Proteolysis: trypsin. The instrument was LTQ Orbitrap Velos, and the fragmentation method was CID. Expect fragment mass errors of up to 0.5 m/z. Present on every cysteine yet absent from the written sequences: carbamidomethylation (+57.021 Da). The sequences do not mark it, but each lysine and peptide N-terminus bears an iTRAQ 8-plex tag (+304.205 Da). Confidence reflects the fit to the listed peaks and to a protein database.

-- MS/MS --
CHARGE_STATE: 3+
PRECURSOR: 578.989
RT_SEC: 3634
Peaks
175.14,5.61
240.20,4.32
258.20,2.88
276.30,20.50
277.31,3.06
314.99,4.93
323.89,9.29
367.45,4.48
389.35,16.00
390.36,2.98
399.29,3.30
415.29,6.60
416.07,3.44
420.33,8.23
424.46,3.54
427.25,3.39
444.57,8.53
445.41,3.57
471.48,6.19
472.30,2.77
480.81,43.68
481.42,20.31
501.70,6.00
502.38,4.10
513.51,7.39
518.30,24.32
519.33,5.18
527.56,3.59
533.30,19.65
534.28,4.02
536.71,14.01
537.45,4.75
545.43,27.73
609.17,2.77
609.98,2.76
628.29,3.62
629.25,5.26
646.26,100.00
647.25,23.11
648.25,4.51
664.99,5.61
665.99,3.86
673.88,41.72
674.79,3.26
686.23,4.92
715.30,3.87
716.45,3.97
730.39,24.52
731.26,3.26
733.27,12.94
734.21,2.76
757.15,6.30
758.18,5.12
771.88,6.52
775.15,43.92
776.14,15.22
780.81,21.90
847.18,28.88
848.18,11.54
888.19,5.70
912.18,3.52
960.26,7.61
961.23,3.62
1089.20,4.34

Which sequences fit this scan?
* DLLSNLEQEITR	very high

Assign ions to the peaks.
175.14 [y1]; 276.30 [y2]; 389.35 [y3]; 518.30 [y4]; 775.15 [y6]; 444.57 [y7^2]; 501.70 [y8^2]; 420.33 [b1]; 533.30 [b2]; 733.27 [b4]; 847.18 [b5]; 480.81 [b6^2]; 673.88 [b9^2]; 730.39 [b10^2]; 780.81 [b11^2]; 715.30 [b4-H2O]; 323.89 [y5^2 or b3^2]; 545.43 [y9^2 or b7^2]; 646.26 [y5 or b3]; 390.36 [y3 iso1]; 519.33 [y4 iso1]; 534.28 [b2 iso1]; 734.21 [b4 iso1]; 776.14 [y6 iso1]; 848.18 [b5 iso1]